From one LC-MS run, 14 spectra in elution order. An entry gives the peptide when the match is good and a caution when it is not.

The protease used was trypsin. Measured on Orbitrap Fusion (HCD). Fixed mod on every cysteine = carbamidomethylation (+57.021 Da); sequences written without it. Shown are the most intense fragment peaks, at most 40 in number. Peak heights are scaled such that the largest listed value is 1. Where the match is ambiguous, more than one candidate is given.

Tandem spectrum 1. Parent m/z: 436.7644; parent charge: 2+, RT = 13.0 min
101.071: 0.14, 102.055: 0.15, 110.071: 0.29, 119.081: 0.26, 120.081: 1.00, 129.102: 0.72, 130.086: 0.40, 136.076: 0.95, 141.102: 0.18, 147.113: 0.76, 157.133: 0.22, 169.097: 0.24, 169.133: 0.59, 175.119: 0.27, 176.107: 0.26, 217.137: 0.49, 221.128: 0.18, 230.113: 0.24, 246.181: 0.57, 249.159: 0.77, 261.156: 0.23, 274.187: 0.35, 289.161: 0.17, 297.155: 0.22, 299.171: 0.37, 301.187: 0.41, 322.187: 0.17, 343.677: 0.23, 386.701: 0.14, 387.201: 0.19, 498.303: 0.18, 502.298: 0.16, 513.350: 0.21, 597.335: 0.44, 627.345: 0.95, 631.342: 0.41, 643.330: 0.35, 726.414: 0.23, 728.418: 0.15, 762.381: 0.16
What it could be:
#1 RVEIEVK (confidence 25%)
#2 AVLAQNVR as its M+2 isotope (confidence 10%)
The fragments do not clearly separate these candidates.
Observed mass: 871.514 Da
Fragment matches (top candidate): 102.06 imm(E), 129.10 y1-H2O, 130.09 y1-NH3, 147.11 y1, 246.18 y2, 498.30 b4, 627.35 b5, 726.41 b6

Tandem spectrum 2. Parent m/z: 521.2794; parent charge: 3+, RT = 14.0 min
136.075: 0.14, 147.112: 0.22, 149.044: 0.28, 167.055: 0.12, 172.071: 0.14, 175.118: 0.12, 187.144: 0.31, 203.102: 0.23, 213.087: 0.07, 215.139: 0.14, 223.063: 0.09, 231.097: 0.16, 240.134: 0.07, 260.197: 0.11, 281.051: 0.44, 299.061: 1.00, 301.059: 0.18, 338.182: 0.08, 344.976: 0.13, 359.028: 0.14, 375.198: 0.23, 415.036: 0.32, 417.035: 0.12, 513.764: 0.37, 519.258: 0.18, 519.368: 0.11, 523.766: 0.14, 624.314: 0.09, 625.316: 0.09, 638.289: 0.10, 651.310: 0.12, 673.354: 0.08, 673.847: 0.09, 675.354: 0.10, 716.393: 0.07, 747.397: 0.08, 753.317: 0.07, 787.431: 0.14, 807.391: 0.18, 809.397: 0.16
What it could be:
#1 TLVHAYQSEEVRK as its M+2 isotope (confidence 35%)
Observed mass: 1560.816 Da (M+2 peak)
Fragment matches: 136.08 imm(Y), 147.11 y1, 187.14 a2, 215.14 b2, 673.35 y11++, 747.40 y6

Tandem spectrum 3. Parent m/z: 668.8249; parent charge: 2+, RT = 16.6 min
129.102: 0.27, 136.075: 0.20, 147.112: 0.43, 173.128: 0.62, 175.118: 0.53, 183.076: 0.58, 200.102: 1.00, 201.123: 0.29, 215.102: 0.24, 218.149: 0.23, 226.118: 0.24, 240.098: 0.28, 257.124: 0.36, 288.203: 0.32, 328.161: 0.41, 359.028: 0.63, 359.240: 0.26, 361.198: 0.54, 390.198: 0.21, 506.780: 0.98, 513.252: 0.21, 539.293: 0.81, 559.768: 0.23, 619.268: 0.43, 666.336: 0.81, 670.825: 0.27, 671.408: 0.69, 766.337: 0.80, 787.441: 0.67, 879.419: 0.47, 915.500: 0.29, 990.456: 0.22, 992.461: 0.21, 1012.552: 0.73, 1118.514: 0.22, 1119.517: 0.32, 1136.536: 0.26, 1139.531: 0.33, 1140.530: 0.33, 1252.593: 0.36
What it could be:
#1 AQQQIFNDNEK as its M+2 isotope (confidence 99%)
Modifications: none
Molecular formula: C56H87N17O21
Monoisotopic mass: 1333.6262 Da
Bonds covered: 7 of 10
Observed mass: 1335.635 Da (M+2 peak)
Fragment matches: 129.10 y1-H2O, 147.11 y1, 183.08 b2-NH3, 200.10 b2, 328.16 b3, 390.20 y3, 619.27 y5, 766.34 y6, 879.42 y7, 990.46 y8-NH3, 1118.51 y9-NH3, 1119.52 y9-NH3 iso1

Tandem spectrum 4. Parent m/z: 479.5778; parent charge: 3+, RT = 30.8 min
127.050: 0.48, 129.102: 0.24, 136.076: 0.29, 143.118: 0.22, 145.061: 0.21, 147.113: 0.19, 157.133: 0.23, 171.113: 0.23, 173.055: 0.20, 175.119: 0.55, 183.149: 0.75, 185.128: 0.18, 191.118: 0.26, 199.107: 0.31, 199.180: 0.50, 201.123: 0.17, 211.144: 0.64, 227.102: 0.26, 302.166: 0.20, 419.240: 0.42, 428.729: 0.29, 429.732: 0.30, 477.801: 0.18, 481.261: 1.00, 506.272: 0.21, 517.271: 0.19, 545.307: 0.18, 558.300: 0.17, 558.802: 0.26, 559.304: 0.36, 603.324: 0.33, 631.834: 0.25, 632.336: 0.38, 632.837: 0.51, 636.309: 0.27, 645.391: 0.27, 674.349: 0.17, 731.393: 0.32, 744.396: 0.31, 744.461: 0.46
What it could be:
#1 GDFTRPGTPSPFR as its M+2 isotope (confidence 99%)
Modifications: none
Molecular formula: C64H95N19O19
Monoisotopic mass: 1433.7052 Da
Bonds covered: 6 of 12
Observed mass: 1435.712 Da (M+2 peak)
Fragment matches: 145.06 a2, 173.06 b2, 175.12 y1, 302.17 y5++, 419.24 y3, 506.27 y4, 558.30 y10++, 558.80 y10++ iso1, 559.30 y10++ iso2, 603.32 y5, 631.83 y11++, 632.34 y11++ iso1, 632.84 y11++ iso2

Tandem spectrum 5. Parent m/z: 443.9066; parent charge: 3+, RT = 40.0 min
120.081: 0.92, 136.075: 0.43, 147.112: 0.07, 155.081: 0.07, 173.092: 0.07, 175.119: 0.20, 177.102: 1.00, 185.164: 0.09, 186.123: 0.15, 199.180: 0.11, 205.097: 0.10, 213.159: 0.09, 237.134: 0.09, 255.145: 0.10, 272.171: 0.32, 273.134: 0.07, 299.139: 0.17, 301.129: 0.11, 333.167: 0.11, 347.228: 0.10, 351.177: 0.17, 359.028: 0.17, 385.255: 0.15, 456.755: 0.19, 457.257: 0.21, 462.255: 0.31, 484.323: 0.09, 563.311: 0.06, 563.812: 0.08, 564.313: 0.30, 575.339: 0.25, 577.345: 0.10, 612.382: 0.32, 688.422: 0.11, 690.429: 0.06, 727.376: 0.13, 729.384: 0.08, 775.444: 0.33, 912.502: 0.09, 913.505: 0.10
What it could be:
#1 GFNVHYGAVIPR (confidence 99%)
Modifications: none
Molecular formula: C62H92N18O15
Monoisotopic mass: 1328.6990 Da
Bonds covered: 8 of 11
Observed mass: 1328.698 Da
Termini: one end was not made by the enzyme
Fragment matches: 120.08 imm(F), 136.08 imm(Y), 175.12 y1, 177.10 a2, 185.16 internal VI-CO, 205.10 b2, 213.16 internal VI, 237.13 internal VH, 255.15 y2-NH3, 272.17 y2, 301.13 b3-H2O, 351.18 internal NVH, 385.26 y3, 456.76 y8++, 457.26 y8++ iso1, 484.32 y4, 563.31 y10++, 563.81 y10++ iso1, 612.38 y6, 775.44 y7, 912.50 y8, 913.51 y8 iso1

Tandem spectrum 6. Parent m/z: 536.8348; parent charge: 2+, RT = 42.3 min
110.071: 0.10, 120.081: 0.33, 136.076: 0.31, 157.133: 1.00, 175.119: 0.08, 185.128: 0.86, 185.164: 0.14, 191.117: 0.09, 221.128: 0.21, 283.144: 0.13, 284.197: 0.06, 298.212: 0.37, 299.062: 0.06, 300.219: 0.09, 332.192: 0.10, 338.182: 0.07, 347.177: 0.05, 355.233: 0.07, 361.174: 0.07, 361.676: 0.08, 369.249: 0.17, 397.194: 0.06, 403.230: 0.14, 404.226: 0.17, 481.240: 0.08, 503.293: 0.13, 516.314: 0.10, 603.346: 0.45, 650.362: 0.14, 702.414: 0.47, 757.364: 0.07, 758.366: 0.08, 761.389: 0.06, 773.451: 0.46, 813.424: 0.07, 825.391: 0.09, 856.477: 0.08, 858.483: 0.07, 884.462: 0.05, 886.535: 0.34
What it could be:
#1 ALLAVSPKSGK as its M+2 isotope (confidence 30%)
#2 ALLVASPKSGK as its M+2 isotope (confidence 20%)
The order of two neighbouring residues is in doubt.
Observed mass: 1071.655 Da (M+2 peak)
Fragment matches (top candidate): 157.13 a2, 185.13 b2, 284.20 internal LAV, 298.21 b3, 369.25 b4, 516.31 y5, 603.35 y6, 702.41 y7, 773.45 y8, 886.54 y9

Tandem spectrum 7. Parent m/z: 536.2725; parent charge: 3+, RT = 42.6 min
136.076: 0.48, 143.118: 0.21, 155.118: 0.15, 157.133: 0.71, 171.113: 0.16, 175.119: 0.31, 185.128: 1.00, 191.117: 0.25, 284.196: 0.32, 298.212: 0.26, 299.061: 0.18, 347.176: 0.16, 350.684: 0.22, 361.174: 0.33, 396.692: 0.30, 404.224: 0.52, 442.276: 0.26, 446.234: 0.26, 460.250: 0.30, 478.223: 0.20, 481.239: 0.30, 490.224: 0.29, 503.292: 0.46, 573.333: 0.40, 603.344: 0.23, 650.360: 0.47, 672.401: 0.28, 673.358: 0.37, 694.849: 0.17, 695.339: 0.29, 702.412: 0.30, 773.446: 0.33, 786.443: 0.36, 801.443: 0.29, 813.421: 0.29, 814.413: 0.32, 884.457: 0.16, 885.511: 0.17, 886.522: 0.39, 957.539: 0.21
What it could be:
#1 FAHDLHAYFVTGAR as its M+2 isotope (confidence 90%)
Modifications: none
Molecular formula: C75H105N21O19
Monoisotopic mass: 1603.7896 Da
Bonds covered: 6 of 13
Observed mass: 1605.796 Da (M+2 peak)
Fragment matches: 136.08 imm(Y), 175.12 y1, 191.12 a2, 361.17 b6++, 396.69 b7++, 404.22 y4, 478.22 b8++, 503.29 y5, 650.36 y6, 813.42 y7, 884.46 y8

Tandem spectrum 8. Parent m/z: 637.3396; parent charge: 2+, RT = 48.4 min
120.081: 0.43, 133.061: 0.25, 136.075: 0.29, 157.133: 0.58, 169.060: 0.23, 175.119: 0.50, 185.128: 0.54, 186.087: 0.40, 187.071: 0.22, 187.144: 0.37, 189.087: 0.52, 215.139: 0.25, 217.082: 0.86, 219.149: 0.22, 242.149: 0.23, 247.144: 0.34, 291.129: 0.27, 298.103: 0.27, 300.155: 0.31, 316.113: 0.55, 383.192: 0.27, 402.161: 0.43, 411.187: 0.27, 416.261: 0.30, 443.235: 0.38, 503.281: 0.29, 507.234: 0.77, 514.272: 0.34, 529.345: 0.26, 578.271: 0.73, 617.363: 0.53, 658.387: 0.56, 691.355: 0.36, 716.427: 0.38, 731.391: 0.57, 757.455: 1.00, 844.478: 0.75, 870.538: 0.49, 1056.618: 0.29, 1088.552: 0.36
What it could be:
#1 EGEIIDLGVEAK as its M+1 isotope (confidence 90%)
Modifications: none
Molecular formula: C55H93N13O21
Monoisotopic mass: 1271.6609 Da
Bonds covered: 5 of 11
Observed mass: 1272.665 Da (M+1 peak)
Fragment matches: 169.06 b2-H2O, 187.07 b2, 298.10 b3-H2O, 316.11 b3, 411.19 b4-H2O, 503.28 y5, 731.39 y7, 844.48 y8

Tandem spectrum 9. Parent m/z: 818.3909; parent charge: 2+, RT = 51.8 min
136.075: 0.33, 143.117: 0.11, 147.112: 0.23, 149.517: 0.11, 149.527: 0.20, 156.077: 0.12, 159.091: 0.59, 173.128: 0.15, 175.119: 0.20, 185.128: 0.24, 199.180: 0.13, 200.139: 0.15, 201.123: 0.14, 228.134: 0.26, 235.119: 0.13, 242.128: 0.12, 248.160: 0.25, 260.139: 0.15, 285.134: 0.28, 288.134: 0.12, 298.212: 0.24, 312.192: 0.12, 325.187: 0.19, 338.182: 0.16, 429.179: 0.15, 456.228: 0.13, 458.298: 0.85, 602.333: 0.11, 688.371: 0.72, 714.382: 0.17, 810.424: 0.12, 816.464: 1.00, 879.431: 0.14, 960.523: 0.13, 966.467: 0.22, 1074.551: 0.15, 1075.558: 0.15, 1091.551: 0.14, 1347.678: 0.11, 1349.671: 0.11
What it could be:
#1 WTDSADTAVPMAELK as its M+1 isotope (confidence 65%)
Observed mass: 1634.767 Da (M+1 peak)
Fragment matches: 147.11 y1, 159.09 imm(W), 260.14 a2, 288.13 b2, 429.18 internal PMAE, 688.37 y6, 1074.55 y10, 1075.56 y10 iso1

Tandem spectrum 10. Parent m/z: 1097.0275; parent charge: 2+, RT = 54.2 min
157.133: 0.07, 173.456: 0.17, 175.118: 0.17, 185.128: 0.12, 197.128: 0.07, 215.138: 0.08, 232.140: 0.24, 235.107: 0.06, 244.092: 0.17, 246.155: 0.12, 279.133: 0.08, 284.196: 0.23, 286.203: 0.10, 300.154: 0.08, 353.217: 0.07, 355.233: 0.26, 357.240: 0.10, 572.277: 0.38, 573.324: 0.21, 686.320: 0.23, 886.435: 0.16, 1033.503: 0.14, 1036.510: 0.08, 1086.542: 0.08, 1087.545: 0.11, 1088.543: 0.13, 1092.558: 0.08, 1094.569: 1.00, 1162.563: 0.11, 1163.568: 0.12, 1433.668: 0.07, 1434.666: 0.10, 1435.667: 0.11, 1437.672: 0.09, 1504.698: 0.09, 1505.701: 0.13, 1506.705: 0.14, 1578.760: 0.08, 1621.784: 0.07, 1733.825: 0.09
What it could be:
#1 EIGVDTGGSNVQFSINPEDGR as its M+2 isotope (confidence 65%)
Observed mass: 2192.040 Da (M+2 peak)
Fragment matches: 175.12 y1, 215.14 a2, 232.14 y2, 300.15 b3

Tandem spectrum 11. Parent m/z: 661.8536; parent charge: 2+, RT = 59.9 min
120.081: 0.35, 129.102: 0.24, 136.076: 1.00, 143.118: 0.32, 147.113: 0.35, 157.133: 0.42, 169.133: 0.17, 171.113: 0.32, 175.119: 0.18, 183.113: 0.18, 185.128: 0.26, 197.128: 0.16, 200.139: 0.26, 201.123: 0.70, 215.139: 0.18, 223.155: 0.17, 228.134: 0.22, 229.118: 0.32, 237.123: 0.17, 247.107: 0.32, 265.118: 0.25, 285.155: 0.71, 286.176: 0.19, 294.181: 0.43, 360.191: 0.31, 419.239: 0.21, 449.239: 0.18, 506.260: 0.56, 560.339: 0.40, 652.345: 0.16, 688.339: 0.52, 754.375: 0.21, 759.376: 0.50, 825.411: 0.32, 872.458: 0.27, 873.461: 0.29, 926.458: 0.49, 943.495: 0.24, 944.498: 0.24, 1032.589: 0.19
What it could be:
#1 YTLAIAPGDFPR as its M+2 isotope (confidence 99%)
Modifications: none
Molecular formula: C62H93N15O17
Monoisotopic mass: 1319.6874 Da
Bonds covered: 7 of 11
Observed mass: 1321.693 Da (M+2 peak)
Fragment matches: 120.08 imm(F), 136.08 imm(Y), 175.12 y1, 237.12 a2, 247.11 b2-H2O, 265.12 b2, 286.18 internal TLA, 360.19 b3-H2O, 419.24 y3, 449.24 b4, 688.34 y6, 759.38 y7, 872.46 y8, 873.46 y8 iso1, 943.50 y9, 944.50 y9 iso1

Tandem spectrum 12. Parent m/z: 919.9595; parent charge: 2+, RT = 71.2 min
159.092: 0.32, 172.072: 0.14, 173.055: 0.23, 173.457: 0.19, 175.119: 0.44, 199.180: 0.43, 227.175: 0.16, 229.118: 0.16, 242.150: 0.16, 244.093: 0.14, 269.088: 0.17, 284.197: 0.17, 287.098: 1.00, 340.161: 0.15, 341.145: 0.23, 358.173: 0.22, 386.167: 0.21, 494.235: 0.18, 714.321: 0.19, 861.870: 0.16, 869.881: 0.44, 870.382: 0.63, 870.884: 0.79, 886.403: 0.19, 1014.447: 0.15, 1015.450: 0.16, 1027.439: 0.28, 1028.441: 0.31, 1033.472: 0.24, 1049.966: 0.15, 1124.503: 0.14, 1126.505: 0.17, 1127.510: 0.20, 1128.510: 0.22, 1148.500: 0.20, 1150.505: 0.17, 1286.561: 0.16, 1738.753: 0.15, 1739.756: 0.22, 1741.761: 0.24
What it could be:
#1 IIGADQLVYQDVEDMK as its M+2 isotope (confidence 70%)
Observed mass: 1837.904 Da (M+2 peak)
Fragment matches: 199.18 a2, 227.18 b2, 284.20 b3, 1027.44 y8, 1028.44 y8 iso1, 1126.51 y9, 1127.51 y9 iso1, 1128.51 y9 iso2

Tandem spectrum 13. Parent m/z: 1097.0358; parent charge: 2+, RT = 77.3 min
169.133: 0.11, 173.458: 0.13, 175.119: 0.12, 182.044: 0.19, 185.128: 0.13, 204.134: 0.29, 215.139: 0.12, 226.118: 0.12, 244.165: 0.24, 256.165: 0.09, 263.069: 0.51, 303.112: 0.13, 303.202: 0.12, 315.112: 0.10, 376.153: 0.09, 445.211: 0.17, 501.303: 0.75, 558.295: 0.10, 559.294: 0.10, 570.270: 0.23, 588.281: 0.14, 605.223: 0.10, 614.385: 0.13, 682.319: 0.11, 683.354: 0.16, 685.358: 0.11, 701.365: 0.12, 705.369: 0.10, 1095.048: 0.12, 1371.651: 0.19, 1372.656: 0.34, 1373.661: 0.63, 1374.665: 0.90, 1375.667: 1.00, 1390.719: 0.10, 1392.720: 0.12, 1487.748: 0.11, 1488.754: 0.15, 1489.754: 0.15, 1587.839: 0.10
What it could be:
#1 DM[+15.9949]INDPVWNNDVFLPTVGK as its M+3 isotope (confidence 85%)
Modifications: oxidation on M2
Molecular formula: C98H148N24O31S
Monoisotopic mass: 2189.0463 Da
Bonds covered: 7 of 18
Observed mass: 2192.057 Da (M+3 peak)
Fragment matches: 204.13 y2, 263.07 b2, 303.20 y3, 376.15 b3, 501.30 y5, 605.22 b5, 614.39 y6

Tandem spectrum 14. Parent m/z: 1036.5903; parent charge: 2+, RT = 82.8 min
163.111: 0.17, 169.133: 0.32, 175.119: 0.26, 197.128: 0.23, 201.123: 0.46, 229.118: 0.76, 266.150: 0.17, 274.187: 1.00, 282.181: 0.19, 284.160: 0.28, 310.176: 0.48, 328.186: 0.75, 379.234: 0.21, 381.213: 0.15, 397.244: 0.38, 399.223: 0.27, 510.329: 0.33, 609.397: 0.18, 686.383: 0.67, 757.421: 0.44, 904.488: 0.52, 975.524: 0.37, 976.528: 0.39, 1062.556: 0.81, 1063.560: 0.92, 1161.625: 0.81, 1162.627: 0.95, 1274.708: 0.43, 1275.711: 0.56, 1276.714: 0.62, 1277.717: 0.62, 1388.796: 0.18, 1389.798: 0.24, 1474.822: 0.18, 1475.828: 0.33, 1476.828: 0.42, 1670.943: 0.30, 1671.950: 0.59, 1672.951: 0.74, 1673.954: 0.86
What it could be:
#1 EVVAPVSLIVSAFAPVTDVR as its M+3 isotope (confidence 99%)
Modifications: none
Molecular formula: C95H157N23O28
Monoisotopic mass: 2068.1568 Da
Bonds covered: 13 of 19
Observed mass: 2071.166 Da (M+3 peak)
Fragment matches: 169.13 internal PV-CO, 175.12 y1, 197.13 internal PV, 201.12 a2, 229.12 b2, 266.15 internal PVS-H2O, 274.19 y2, 284.16 internal PVS, 310.18 b3-H2O, 328.19 b3, 381.21 b4-H2O, 397.24 internal PVSL, 399.22 b4, 510.33 internal PVSLI, 609.40 internal PVSLIV, 686.38 y6, 757.42 y7, 904.49 y8, 975.52 y9, 976.53 y9 iso1, 1062.56 y10, 1063.56 y10 iso1, 1161.63 y11, 1162.63 y11 iso1, 1274.71 y12, 1275.71 y12 iso1, 1276.71 y12 iso2, 1277.72 y12 iso3, 1474.82 y14, 1475.83 y14 iso1, 1476.83 y14 iso2, 1670.94 y16, 1671.95 y16 iso1, 1672.95 y16 iso2, 1673.95 y16 iso3